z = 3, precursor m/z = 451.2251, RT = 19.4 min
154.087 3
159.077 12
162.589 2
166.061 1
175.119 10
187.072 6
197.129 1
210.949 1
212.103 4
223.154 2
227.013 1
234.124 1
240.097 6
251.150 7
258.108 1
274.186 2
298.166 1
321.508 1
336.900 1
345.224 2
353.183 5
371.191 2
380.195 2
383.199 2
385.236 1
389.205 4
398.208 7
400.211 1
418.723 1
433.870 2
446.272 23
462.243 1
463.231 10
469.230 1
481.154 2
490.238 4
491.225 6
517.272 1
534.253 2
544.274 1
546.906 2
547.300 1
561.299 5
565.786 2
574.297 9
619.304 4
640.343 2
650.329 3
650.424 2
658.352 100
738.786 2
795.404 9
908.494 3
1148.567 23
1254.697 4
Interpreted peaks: 175.119 = y1, 274.186 = y2, 345.224 = y3, 446.272 = y4, 561.299 = y5, 658.352 = y6, 795.404 = y7, 398.208 = y7 2+, 908.494 = y8, 187.072 = b2, 544.274 = y5-NH3, 640.343 = y6-H2O, 389.205 = y7-H2O 2+, 1148.567 = y10-NH3, 574.297 = y10-H2O 2+, 159.077 = a2, 223.154 = internal LH-CO, 240.097 = internal EQ-H2O, 251.150 = internal LH, 258.108 = internal EQ, 353.183 = internal QEL-H2O, 371.191 = internal QEL, 380.195 = internal ELH, 463.231 = internal LHPD
Candidate peptides:
1) GEQELHPDTAVR (0.99)
PTMs: none; Calculated mass: 1350.6528 Da; Bonds covered: 9 of 11; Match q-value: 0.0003; Neutral mass: 1350.653 Da; Residues the ladder does not order: G1-E2, Q3-E4

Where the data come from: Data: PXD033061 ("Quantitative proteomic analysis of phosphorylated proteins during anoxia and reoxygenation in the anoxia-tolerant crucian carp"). Sample organism: Carassius carassius. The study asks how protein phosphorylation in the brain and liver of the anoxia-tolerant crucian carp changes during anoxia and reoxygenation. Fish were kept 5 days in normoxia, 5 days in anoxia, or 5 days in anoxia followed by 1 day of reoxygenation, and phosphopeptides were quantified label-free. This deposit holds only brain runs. Recorded for this sample: material: brain; extract: phosphopeptides (TiO2 enrichment). The protease used was trypsin. Tandem mass spectra were obtained on Q Exactive.